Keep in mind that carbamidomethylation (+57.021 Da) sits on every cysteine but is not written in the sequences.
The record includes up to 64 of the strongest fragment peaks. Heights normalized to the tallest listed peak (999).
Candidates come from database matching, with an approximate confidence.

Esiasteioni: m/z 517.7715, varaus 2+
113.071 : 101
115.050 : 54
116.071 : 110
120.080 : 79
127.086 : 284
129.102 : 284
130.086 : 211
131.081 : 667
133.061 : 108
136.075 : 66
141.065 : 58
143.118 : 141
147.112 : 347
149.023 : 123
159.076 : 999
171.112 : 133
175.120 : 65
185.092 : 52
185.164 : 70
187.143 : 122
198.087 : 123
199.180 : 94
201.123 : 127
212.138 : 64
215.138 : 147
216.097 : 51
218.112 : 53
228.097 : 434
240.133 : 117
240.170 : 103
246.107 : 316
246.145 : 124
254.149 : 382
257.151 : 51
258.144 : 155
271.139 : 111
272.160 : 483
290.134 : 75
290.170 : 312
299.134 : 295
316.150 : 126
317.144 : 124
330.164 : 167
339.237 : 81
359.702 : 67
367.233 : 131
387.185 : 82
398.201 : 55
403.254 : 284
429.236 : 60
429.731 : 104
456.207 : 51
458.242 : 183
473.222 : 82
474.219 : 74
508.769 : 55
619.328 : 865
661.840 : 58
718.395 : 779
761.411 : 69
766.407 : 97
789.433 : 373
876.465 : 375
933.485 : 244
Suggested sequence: TGSAVTDIE(+14.02)K (confidence 0.90)
Mods: methylation on E9
Molecular formula: C43H75N11O18
Theoretical neutral mass: 1033.5292 Da
Precursor error: -0.7 ppm
Bonds covered: 8 of 9
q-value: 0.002
From protein: Probable malate dehydrogenase 2, mitochondrial (mdhB, Q54D04)
Location: 192-201
Residues whose order the peaks leave open: T6-D7
Peak labels: {"129.102": "y1-H2O", "130.086": "y1-NH3", "131.081": "a2", "141.065": "b2-H2O", "143.118": "internal-AV-CO", "147.112": "y1", "159.076": "b2", "171.112": "internal-AV", "198.087": "internal-GSA-H2O", "201.123": "internal-VT", "216.097": "internal-GSA", "218.112": "a3", "228.097": "b3-H2O", "240.133": "internal-SAV-H2O", "246.107": "b3", "257.151": "internal-IE(+14.02)", "258.144": "internal-SAV", "272.160": "y2-H2O", "290.170": "y2", "299.134": "b4-H2O", "316.150": "internal-VTD", "317.144": "b4", "330.164": "internal-TDI", "359.702": "y6^2+", "387.185": "internal-AVTD", "398.201": "b5-H2O", "403.254": "y3", "429.236": "internal-VTDI", "429.731": "y8-H2O^2+", "458.242": "y9-H2O^2+", "473.222": "internal-TDIE(+14.02)", "508.769": "p-H2O^2+", "619.328": "y5", "718.395": "y6", "789.433": "y7", "876.465": "y8", "933.485": "y9"}

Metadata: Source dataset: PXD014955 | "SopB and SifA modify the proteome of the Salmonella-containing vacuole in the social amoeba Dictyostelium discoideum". Organisms in this study: Dictyostelium discoideum and Salmonella enterica subsp. enterica serovar Typhimurium str. 14028S. The sample: fraction: gel slice 7. Digestion enzyme: trypsin. How were the spectra acquired? On Q Exactive, using HCD.